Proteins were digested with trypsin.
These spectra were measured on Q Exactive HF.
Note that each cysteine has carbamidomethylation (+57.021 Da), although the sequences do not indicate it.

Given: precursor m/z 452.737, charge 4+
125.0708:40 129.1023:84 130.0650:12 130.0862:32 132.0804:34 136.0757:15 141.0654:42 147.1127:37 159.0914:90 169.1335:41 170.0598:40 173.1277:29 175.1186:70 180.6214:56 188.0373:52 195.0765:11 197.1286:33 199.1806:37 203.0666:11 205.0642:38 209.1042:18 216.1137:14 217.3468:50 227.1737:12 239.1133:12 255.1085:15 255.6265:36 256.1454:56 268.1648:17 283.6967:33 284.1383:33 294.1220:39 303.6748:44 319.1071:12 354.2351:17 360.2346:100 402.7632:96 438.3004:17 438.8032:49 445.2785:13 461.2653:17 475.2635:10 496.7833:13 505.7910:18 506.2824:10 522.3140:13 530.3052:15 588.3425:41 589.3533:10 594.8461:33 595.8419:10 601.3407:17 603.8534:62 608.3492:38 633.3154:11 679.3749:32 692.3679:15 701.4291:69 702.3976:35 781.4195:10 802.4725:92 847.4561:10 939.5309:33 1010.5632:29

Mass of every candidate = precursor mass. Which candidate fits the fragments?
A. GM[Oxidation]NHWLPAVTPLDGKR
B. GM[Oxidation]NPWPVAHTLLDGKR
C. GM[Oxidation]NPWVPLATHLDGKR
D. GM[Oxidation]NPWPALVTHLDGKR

Option B, GM[Oxidation]NPWPVAHTLLDGKR. Ion types: b and y; matched: 8 for A, 15 for B, 11 for C and 9 for D.

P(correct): 99%
Assigned peaks: {"y3": 360.23, "y7": 802.47, "y4+++": 159.09, "y1": 175.12, "y6": 701.43, "y11++": 603.85, "y3++": 180.62, "b2-CH4SO": 141.07, "y5": 588.34, "b2": 205.06, "y11-H2O++": 594.85, "y8": 939.53, "y9": 1010.56, "y9++": 505.79, "y7+++": 268.16, "y8-H2O++": 461.27, "b3-CH4SO": 255.11, "y9-H2O++": 496.78, "b3": 319.11, "y4": 475.26}